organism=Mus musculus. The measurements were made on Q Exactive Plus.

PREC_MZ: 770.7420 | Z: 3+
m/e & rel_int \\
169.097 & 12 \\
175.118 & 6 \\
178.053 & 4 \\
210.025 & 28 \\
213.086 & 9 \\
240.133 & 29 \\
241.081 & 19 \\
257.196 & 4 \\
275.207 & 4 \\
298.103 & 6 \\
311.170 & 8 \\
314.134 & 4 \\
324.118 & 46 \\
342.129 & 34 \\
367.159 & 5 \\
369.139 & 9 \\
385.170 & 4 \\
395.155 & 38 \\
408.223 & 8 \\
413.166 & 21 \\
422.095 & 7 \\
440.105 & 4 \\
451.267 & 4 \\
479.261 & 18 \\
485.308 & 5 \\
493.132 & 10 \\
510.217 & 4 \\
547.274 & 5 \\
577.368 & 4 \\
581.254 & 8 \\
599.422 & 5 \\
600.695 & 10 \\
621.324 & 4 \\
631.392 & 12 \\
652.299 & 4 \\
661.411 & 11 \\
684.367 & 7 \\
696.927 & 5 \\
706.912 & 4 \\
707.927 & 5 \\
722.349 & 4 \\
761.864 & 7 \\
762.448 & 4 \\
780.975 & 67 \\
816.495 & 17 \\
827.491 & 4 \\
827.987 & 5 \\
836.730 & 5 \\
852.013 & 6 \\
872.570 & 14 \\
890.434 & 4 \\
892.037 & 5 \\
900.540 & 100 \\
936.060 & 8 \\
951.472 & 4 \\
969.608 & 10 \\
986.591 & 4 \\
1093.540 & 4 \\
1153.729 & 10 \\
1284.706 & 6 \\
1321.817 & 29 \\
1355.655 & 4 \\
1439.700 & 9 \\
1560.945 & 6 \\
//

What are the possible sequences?
(ac)-S(ph)ETAPAAPAAPAPVEKTPVKKK
Probability: 0.98

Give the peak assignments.
y2 275.207
y5 599.422
y10 1153.729
y10 2+ 577.368
y12 1321.817
y12 2+ 661.411
y13 2+ 696.927
y15 1560.945
y15 2+ 780.975
y16 2+ 816.495
y17 2+ 852.013
y18 2+ 900.540
y19 2+ 936.060
y20 2+ 986.591
b3 440.105
y2-H2O 257.196
b2-H3PO4 241.081
b3-H3PO4 342.129
b3-H2O 422.095
b4-H3PO4 413.166
b4-H2O 493.132
b5-H3PO4 510.217
b6-H3PO4 581.254
b7-H3PO4 652.299
int. AP 169.097
int. APA 240.133
int. APAA 311.170
int. PAAPA 408.223
int. PAAPAA 479.261

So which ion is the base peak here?
m/z 900.540 is assigned as y18 2+, that is, the last 18 residues (PAAPAAPAPVEKTPVKKK), charge 2+.